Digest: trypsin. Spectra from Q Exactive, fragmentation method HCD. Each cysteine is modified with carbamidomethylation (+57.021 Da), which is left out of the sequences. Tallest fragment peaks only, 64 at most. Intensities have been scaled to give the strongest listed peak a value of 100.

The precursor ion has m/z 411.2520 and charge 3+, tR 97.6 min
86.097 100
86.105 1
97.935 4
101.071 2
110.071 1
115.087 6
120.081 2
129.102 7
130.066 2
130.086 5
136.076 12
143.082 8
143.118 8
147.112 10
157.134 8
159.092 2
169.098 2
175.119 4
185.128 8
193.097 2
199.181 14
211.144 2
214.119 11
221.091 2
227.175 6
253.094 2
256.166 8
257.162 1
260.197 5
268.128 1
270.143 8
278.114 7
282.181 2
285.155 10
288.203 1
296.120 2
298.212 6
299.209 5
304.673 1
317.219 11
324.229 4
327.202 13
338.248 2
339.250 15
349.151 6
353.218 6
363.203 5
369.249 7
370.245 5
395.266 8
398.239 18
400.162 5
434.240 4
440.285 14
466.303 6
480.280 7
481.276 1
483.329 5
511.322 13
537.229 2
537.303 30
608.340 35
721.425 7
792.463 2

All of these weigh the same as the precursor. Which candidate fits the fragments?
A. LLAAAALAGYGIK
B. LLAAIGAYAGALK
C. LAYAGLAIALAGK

Answer A: LLAAAALAGYGIK. Per candidate, the matched b and y ions number 14 for A, 5 for B and 2 for C.

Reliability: firm
Peak identities:
ion	m/z
immonium L/I	86.097
int. AA-CO	115.087
y1-H2O	129.102
y1-NH3	130.086
immonium Y	136.076
int. AA	143.082
y1	147.112
int. LA-CO	157.134
int. LA	185.128
int. GY-CO	193.097
a2	199.181
int. AAA	214.119
int. GY	221.091
b2	227.175
int. LAA	256.166
y2	260.197
int. GYG	278.114
int. AAAA	285.155
b3	298.212
y3-H2O	299.209
y6²⁺	304.673
y3	317.219
int. LAAA	327.202
int. AGYG	349.151
b4	369.249
b5	440.285
y4	480.280
a6	483.329
b6	511.322
y5	537.303
y6	608.340
y7	721.425
y8	792.463